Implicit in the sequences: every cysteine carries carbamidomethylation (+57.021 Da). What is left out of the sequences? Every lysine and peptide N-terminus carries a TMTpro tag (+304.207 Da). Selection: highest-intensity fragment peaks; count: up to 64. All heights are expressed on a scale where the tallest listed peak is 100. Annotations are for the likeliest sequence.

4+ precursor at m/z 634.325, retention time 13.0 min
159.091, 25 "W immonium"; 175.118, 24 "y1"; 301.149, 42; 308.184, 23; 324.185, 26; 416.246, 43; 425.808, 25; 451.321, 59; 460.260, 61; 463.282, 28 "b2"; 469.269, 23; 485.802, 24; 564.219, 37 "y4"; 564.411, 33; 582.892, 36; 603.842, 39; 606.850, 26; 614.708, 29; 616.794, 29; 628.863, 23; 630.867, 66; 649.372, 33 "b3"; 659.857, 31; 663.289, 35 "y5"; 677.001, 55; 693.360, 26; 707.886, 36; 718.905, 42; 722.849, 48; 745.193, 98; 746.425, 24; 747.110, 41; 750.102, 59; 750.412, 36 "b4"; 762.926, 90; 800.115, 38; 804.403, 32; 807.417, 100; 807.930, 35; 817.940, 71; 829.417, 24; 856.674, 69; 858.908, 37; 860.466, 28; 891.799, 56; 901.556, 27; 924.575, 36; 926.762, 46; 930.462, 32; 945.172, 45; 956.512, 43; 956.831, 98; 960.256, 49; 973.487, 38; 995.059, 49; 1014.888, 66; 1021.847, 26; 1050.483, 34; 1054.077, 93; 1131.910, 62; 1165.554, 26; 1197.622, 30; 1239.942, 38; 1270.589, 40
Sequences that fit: {"ASWTWGPEGQGAILLVNCDR": "high"}
Modifications: only the fixed ones
Chemical formula: C106[13C]7H173N29[15N]2O33S
Monoisotopic mass: 2533.2708 Da
Backbone bonds with an ion: 6 of 19
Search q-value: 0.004
Protein match: Protein-arginine deiminase type-2 (PADI2, Q9Y2J8)
Organism: Homo sapiens
Neutral mass: 2533.271 Da

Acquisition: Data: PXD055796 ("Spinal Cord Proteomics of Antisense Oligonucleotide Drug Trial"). Sample organism: Homo sapiens. Sample details: run type: fraction series; material: spinal cord tissue; extract: high-pH reversed-phase peptide fraction; fraction: 05. Proteins were cut into peptides with trypsin. The instrument was Orbitrap Astral, and the fragmentation method was HCD.